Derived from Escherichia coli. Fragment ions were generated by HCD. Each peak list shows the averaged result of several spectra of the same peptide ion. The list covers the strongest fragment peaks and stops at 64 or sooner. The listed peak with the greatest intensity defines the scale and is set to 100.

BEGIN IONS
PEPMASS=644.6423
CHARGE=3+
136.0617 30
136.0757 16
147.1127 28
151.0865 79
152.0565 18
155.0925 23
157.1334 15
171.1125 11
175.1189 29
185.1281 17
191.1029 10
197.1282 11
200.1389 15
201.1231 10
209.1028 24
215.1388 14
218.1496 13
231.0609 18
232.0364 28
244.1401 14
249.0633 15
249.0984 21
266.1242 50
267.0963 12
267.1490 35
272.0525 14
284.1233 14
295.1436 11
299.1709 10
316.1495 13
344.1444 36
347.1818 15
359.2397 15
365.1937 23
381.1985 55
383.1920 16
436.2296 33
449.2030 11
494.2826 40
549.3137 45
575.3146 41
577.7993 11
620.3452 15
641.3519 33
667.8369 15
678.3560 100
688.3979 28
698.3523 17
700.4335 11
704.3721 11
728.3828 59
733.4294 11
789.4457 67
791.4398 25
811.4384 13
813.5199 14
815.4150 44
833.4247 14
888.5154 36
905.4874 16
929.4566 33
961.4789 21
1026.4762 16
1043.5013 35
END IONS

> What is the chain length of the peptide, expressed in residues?
Residues: 16.

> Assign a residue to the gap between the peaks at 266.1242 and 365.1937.
The residue mass of valine (V) is 99.0684, which matches the gap of 99.0695.

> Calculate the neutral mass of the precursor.
1930.905 Da, found by subtracting 1.00728 from the m/z and multiplying the difference by 3.

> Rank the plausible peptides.
  HQVALEINNSSFLHS(ph)R (0.99)

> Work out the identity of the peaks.
AL-CO internal at 157.1334; VA internal at 171.1125; y1 at 175.1189; AL internal at 185.1281; y3-H3PO4^2 at 191.1029; y2-H3PO4 at 244.1401; b2-NH3 at 249.0984; b2 at 266.1242; QVA internal at 299.1709; b3-H2O at 347.1818; b3 at 365.1937; y3-H3PO4 at 381.1985; b4 at 436.2296; y4-H3PO4 at 494.2826; b5 at 549.3137; y5-H3PO4 at 641.3519; b6 at 678.3560; y6-H3PO4 at 728.3828; b7 at 791.4398; y7-H3PO4 at 815.4150; b8 at 905.4874; y8-H3PO4 at 929.4566; y9-H3PO4 at 1043.5013

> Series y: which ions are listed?
y1.

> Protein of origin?
Probable phosphatase YcdX (ycdX, P75914), residues 151 to 166.

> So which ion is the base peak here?
The peak at m/z 678.3560 comes from b6, that is, the first 6 residues (HQVALE), charge 1+.

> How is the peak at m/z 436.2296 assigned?
m/z 436.2296 is due to b4, that is, the first 4 residues (HQVA), charge 1+.